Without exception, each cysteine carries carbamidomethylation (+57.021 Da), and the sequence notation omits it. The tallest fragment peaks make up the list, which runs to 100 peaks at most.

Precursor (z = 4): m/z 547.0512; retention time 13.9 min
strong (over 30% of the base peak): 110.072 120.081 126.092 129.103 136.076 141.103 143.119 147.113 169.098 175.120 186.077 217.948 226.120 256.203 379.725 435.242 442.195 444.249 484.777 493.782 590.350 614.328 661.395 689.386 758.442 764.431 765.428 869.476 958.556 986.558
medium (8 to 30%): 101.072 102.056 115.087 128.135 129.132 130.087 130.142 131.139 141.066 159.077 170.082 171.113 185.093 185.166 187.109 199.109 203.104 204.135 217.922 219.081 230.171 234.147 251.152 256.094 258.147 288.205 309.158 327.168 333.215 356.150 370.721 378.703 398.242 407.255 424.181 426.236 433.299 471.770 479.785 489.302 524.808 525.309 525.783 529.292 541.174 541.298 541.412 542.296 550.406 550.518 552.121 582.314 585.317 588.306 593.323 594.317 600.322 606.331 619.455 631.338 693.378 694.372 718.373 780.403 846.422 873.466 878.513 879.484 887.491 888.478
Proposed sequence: IHRPGGAPTVPAGTDPATGVVSK, 0.99
Elemental formula: C95H157N29O30; Calculated monoisotopic mass: 2184.1651 Da; Intensity explained: 43%; Bond coverage: 15 of 22; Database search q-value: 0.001; Neutral mass: 2184.176 Da
What each peak is:
y1: 147.11
y2: 234.15
y3: 333.22
y5: 489.30
y6: 590.35
y7: 661.40
y8: 758.44
y8(2+): 379.73
y9: 873.47
y13(2+): 600.32
b2: 251.15
b3: 407.26
b3(2+): 204.14
b7: 689.39
b9: 887.49
b9(2+): 444.25
b10: 986.56
b10(2+): 493.78
b13(2+): 606.33
b19(3+): 585.32
y1-18: 129.10
y1-17: 130.09
y8-18(2+): 370.72
b9-18: 869.48
b9-18(2+): 435.24
b10-18(2+): 484.78
a10: 958.56
GAP internal: 226.12
TGV internal: 258.15
GAPT internal: 327.17
PATGV internal: 426.24
PAGTD internal: 442.20
PATGVV internal: 525.31
immonium H: 110.07

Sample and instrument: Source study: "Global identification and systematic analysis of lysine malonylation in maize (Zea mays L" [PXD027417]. The sample originates from Zea mays. Sample details: strain: Qingnong-11; material: young leaves; time: four-leaf stage; setting: greenhouse, 25 °C; extract: anti-malonyllysine antibody enrichment of tryptic peptides. Digestion enzyme: trypsin. Tandem mass spectra were obtained on Q Exactive Plus by means of HCD fragmentation.